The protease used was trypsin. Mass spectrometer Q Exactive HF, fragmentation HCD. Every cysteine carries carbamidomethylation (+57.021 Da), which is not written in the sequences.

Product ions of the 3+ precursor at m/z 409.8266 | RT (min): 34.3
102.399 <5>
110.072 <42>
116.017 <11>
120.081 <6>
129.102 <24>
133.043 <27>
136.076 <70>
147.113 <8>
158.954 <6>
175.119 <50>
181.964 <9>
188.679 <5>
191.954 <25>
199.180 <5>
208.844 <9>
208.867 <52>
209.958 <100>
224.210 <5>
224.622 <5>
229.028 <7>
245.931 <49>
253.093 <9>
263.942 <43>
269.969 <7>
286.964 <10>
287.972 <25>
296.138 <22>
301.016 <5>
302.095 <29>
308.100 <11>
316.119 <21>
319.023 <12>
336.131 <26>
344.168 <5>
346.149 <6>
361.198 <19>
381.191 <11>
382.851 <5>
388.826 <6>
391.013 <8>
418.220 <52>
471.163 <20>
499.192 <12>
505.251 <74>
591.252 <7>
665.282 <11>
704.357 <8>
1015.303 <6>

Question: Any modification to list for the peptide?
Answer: Yes, this peptide carries oxidation on M1.

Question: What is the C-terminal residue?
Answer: Arginine, symbol R.

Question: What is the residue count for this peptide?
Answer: Residue count: 9.

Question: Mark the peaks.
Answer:
y1 175.119
y2 361.198
y3 418.220
y4 505.251
y5 665.282
y2-NH3 344.168
b3-CH4SO 336.131
b4-CH4SO 499.192
imm H 110.072
imm C(cam) 133.043
imm Y 136.076

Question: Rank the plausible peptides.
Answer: M[Oxidation]DHYCSGWR
Confidence: almost certain

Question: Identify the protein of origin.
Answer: Protein arginine methyltransferase NDUFAF7 (F13M7.11, Q9MAT8), residues 408 to 416; it is shared, with other genes numbering 2.